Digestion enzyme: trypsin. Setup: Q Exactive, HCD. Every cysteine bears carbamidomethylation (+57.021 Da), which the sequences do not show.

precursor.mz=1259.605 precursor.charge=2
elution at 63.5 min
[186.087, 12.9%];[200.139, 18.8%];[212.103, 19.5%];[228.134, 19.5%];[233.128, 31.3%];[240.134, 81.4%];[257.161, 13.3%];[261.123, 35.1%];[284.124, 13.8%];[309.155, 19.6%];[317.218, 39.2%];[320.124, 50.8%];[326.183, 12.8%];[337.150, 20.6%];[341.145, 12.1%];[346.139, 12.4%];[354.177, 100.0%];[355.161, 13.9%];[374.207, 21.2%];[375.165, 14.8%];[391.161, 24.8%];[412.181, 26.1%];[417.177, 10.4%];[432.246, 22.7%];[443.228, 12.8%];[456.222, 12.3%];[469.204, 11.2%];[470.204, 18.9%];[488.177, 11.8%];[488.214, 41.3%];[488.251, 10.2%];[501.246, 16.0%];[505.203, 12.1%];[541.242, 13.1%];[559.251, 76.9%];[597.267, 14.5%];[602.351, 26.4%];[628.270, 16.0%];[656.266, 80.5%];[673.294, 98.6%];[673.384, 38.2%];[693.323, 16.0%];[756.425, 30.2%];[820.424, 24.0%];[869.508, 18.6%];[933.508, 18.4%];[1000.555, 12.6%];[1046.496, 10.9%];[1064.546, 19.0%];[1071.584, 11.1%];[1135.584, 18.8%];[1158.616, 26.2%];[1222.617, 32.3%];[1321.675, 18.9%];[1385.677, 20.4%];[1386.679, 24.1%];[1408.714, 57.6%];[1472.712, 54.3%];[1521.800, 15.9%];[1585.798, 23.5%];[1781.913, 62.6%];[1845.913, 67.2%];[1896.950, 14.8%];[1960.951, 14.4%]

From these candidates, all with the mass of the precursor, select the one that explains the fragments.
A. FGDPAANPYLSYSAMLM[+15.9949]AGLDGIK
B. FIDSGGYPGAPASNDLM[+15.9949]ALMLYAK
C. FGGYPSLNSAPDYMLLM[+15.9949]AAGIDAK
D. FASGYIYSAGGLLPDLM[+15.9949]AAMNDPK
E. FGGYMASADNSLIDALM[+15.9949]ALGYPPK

Selected: A, FGDPAANPYLSYSAMLM[+15.9949]AGLDGIK.

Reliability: near certain, 99%
Peak annotations: 317.218 (y_3); 432.246 (y_4); 602.351 (y_6); 673.384 (y_7); 820.424 (y_8); 933.508 (y_9); 1064.546 (y_10); 1135.584 (y_11); 1222.617 (y_12); 1385.677 (y_13); 1472.712 (y_14); 1585.798 (y_15); 1845.913 (y_17); 320.124 (b_3); 417.177 (b_4); 488.214 (b_5); 559.251 (b_6); 673.294 (b_7); 1046.496 (b_10); 756.425 (y_8-CH4SO); 869.508 (y_9-CH4SO); 1000.555 (y_10-CH4SO); 1071.584 (y_11-CH4SO); 1158.616 (y_12-CH4SO); 1321.675 (y_13-CH4SO); 1408.714 (y_14-CH4SO); 1521.800 (y_15-CH4SO); 1781.913 (y_17-CH4SO); 470.204 (b_5-H2O); 541.242 (b_6-H2O); 656.266 (b_7-NH3); 186.087 (int(AN)); 212.103 (int(NP)); 233.128 (int(PY-CO)); 240.134 (int(PAA)); 261.123 (int(PY)); 284.124 (int(DPA)); 341.145 (int(GDPA)); 354.177 (int(PAAN)); 355.161 (int(DPAA)); 374.207 (int(PYL)); 375.165 (int(NPY)); 488.251 (int(NPYL)); 1386.679 (y_13 iso1)